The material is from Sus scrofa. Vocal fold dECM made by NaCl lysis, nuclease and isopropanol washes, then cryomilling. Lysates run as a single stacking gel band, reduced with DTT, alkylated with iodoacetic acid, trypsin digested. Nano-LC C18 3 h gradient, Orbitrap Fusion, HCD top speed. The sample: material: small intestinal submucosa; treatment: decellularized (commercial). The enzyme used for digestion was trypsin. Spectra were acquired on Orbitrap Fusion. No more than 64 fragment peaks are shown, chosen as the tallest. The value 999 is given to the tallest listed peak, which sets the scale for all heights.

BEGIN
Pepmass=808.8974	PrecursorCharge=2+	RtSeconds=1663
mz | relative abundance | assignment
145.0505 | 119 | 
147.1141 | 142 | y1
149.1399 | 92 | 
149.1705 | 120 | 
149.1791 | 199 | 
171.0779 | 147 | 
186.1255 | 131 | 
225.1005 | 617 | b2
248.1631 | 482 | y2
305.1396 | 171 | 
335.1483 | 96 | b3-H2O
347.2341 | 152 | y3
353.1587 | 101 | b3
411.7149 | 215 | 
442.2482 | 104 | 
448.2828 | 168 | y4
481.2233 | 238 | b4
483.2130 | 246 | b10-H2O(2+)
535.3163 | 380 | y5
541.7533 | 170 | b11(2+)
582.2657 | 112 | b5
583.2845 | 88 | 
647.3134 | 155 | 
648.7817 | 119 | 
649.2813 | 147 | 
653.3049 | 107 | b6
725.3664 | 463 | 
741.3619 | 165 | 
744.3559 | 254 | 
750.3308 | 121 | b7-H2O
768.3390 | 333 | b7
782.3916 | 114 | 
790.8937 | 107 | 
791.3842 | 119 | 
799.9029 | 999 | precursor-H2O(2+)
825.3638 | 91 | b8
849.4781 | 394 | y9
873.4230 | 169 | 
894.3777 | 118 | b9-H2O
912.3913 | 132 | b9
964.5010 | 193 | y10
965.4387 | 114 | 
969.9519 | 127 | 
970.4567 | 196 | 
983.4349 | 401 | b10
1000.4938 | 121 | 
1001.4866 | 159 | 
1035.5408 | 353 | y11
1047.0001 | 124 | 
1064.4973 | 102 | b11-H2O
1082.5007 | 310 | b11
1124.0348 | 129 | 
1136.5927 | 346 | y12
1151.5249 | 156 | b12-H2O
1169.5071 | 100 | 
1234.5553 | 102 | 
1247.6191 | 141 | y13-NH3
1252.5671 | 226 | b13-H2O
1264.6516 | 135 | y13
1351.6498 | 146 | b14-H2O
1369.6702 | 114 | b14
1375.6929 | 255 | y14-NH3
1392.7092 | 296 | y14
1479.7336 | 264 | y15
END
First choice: HSQQTADGSAVSTVTK (confidence 0.99)
Elemental formula: C65H109N21O27 | Calculated monoisotopic mass: 1615.7802 Da | Backbone bonds with an ion: 15 of 15 | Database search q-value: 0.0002 | Neutral mass: 1615.780 Da